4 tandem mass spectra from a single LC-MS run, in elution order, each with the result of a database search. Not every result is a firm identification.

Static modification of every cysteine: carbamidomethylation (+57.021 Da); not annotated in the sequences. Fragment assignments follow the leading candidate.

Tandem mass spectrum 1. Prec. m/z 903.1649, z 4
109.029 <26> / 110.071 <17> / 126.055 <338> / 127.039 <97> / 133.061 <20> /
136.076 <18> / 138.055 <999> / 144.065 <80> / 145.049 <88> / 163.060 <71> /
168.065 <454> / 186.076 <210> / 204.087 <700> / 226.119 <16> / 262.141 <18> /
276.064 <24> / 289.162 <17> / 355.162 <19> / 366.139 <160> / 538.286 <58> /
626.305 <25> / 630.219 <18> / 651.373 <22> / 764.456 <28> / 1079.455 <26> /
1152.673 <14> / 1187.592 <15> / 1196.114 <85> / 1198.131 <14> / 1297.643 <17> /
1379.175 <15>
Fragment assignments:
immonium H	110.071
immonium Y	136.076
HexNAc fragment	138.055
HexNAc fragment	144.065
HexNAc-2H2O	168.065
HexNAc-H2O	186.076
HexNAc	204.087
y2	262.141
HexHexNAc	366.139
y4	538.286
y5	651.373
y6	764.456
Y1 2+	1196.114
Y2 2+	1297.643
Peptide call: SN(+1419.50)VSRTEVSNNHVLIYLDK with an M+2 precursor
Match probability: 0.90

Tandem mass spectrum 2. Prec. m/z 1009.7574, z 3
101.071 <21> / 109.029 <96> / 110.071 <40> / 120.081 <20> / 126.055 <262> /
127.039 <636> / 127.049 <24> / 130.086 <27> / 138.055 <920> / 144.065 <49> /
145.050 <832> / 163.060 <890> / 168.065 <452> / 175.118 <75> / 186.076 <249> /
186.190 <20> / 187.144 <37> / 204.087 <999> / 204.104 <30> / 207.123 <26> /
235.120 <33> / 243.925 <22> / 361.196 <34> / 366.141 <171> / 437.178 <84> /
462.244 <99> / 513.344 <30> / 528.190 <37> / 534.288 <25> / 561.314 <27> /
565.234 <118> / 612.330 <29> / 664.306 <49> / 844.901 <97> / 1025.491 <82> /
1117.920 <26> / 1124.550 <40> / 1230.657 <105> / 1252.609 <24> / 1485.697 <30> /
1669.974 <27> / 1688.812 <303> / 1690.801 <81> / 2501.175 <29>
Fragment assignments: -
Peptide call: not identified

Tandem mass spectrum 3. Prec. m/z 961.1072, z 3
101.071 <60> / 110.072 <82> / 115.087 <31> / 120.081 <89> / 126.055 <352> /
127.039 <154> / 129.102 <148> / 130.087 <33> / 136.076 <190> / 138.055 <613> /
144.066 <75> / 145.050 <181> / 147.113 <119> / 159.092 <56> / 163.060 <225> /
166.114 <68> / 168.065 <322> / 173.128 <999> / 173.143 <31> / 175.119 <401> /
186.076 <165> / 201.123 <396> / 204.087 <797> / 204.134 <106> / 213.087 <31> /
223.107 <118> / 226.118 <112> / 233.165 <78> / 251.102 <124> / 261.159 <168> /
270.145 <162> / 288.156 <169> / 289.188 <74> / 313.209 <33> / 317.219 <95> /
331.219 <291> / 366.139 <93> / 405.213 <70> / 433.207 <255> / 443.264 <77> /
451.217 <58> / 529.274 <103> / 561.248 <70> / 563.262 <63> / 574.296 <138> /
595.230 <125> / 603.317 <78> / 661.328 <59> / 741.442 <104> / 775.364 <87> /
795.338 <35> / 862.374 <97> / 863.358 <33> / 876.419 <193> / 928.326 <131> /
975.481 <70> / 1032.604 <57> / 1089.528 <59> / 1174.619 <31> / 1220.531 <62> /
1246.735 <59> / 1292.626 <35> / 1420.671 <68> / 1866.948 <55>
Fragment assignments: -
Peptide call: unassigned

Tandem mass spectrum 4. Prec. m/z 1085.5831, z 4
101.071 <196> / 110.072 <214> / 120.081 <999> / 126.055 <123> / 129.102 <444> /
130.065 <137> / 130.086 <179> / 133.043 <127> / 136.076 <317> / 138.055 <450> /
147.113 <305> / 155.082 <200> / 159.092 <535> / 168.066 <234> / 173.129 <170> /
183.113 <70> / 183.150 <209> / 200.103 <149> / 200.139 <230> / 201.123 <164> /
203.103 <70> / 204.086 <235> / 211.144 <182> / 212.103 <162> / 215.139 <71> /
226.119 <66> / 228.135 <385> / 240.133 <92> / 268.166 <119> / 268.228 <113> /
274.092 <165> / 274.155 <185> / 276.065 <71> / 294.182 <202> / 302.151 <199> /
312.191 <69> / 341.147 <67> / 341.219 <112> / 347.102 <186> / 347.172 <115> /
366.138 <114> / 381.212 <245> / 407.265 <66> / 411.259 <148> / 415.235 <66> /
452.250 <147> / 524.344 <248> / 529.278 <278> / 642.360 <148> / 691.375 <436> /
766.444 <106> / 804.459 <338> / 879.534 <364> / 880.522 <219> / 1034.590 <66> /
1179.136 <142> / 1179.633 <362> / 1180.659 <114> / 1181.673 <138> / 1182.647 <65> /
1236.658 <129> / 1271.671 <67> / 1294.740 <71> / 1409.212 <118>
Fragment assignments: -
Peptide call: not identified

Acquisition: The study covers Homo sapiens and Mus musculus. Recorded for this sample: strain: Pan02 (pancreatic cancer cell line); material: exosomes from cell culture supernatant; extract: sequential ultracentrifugation, tryptic digest. Protease: trypsin. Acquired with HCD fragmentation.